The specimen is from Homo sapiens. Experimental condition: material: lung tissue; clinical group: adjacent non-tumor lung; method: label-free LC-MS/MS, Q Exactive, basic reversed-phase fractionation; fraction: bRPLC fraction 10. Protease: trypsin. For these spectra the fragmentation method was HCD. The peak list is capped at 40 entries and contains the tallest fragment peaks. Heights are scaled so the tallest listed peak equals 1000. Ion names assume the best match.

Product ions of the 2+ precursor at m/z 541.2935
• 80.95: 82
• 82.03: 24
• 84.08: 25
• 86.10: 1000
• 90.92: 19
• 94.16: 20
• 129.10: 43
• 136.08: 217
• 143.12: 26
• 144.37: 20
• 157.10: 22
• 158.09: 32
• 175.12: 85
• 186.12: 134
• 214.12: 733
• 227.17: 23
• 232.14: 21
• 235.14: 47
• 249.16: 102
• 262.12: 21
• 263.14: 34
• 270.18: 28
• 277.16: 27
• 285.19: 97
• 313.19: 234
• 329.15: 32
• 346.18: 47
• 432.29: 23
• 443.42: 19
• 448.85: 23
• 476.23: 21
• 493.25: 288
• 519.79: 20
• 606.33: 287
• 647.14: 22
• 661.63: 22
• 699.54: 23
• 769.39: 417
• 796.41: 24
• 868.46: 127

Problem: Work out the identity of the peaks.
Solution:
175.12	y_1+ +R
232.14	y_2+ +G
346.18	y_3+ +N
493.25	y_4+ +F
606.33	y_5+ +I
769.39	y_6+ +Y
868.46	y_7+ +V
214.12	b_2+ +[+43.0058]-GI
313.19	b_3+ +V
158.09	y_1-NH3+
329.15	y_3-NH3+
186.12	a_2+
285.19	a_3+
235.14	internal VY-CO
249.16	internal YI-CO
262.12	internal FN
263.14	internal VY
277.16	internal YI
86.10	imm(L/I)
136.08	imm(Y)

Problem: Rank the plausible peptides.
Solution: [+43.0058]-GIVYIFNGR [0.99]

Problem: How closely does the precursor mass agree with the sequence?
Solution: m/z calculated: 541.2931. Resulting error: +0.8 ppm.

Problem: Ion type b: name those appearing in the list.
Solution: b2 and b3.

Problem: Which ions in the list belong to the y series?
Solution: y1, y2, y3, y4, y5, y6 and y7.